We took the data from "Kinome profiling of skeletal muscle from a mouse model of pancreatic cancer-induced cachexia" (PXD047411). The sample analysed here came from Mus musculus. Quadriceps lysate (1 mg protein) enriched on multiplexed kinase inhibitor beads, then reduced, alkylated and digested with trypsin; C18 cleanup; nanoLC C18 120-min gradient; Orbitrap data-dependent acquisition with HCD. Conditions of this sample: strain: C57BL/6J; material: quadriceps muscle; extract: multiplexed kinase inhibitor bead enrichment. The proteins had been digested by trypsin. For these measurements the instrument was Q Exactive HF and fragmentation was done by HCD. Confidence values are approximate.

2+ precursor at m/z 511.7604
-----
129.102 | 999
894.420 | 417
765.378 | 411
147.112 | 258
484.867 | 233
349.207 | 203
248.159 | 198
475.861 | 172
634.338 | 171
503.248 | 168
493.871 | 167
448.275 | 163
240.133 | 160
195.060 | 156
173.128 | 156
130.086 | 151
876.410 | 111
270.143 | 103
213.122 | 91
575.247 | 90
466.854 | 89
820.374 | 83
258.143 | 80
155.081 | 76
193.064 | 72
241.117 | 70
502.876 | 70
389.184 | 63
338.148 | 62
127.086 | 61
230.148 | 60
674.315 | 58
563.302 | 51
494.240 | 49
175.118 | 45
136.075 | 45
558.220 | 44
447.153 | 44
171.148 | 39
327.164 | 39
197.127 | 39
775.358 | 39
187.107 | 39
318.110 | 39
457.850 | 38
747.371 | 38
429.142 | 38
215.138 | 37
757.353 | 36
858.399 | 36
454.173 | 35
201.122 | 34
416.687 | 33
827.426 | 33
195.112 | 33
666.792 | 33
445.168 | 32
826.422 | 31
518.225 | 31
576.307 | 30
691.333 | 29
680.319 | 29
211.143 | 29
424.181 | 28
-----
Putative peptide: KEMADVTTK, 0.99
Mods: none; Mass error: -5.0 ppm; Explained intensity: 66%; Cleavages seen: 8 of 8; From protein: Titin (Ttn, A2ASS6); Residues: 32326-32334; Taxon: Mus musculus; Precursor neutral mass: 1021.506 Da; Order not shown by the fragments: none
Annotation: 129.102 = y(1)-H2O | 894.420 = y(8) | 765.378 = y(7) | 147.112 = y(1) | 349.207 = y(3) | 248.159 = y(2) | 634.338 = y(6) | 503.248 = precursor-NH3²⁺ | 448.275 = y(4) | 240.133 = b(2)-H2O | 173.128 = VT-CO internal | 130.086 = y(1)-NH3 | 876.410 = b(8) | 575.247 = b(5) | 258.143 = b(2) | 241.117 = b(2)-NH3 | 389.184 = b(3) | 230.148 = a(2) | 674.315 = b(6) | 563.302 = y(5) | 558.220 = b(5)-NH3 | 447.153 = EMAD internal | 775.358 = b(7) | 318.110 = MAD internal | 747.371 = y(7)-H2O | 757.353 = b(7)-H2O | 858.399 = b(8)-H2O | 201.122 = VT internal